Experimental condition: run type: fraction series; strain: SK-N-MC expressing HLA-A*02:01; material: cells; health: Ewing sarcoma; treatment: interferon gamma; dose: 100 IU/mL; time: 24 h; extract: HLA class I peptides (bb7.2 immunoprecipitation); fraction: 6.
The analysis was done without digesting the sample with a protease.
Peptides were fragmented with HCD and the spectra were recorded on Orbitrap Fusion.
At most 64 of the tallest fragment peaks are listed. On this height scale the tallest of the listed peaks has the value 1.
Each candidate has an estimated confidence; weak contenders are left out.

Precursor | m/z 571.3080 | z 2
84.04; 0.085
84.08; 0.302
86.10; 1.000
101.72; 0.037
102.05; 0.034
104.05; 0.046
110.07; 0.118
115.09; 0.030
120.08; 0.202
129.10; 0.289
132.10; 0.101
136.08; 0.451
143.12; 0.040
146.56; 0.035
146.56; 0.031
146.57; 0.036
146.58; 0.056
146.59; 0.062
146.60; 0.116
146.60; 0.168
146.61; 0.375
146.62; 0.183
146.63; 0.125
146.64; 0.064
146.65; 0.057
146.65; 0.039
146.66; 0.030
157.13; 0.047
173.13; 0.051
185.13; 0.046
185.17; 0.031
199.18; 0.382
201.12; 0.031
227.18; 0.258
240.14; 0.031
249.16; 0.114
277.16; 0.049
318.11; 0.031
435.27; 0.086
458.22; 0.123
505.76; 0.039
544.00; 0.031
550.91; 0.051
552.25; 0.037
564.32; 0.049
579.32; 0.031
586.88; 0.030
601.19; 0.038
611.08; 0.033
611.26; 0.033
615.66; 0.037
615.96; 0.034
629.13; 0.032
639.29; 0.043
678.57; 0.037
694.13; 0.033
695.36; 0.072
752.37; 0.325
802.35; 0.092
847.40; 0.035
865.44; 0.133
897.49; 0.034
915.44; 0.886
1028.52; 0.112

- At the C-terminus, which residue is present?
  Leucine or isoleucine [L/I].

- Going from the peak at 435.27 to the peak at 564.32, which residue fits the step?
  Gap: 129.05 | Match: glutamate (E) | Residue mass: 129.04

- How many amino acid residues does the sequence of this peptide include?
  The peptide has 9 residues.

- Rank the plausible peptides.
    ILYGMEFRL - 0.99

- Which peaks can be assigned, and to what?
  [(86.10, "imm L/I"), (915.44, "y7"), (136.08, "imm Y"), (199.18, "a2"), (752.37, "y6"), (227.18, "b2"), (120.08, "imm F"), (458.22, "y7^2+"), (249.16, "internal-LY-CO"), (1028.52, "y8"), (132.10, "y1"), (435.27, "y3"), (84.04, "imm E-H2O"), (695.36, "y5"), (564.32, "y4"), (277.16, "internal-LY"), (104.05, "imm M"), (505.76, "b8^2+"), (102.05, "imm E"), (318.11, "internal-GME")]

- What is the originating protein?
  1-phosphatidylinositol 4,5-bisphosphate phosphodiesterase gamma-1 (PLCG1, P19174), residues 109 to 117.

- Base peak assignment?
  m/z 86.10 represents imm L/I, namely the immonium ion of leucine or isoleucine.

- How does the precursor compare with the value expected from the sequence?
  Theory gives m/z 571.3074; the error is then +1.1 ppm.

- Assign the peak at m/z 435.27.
  The signal at m/z 435.27 corresponds to y3, namely the last 3 residues (FRL), charge 1+.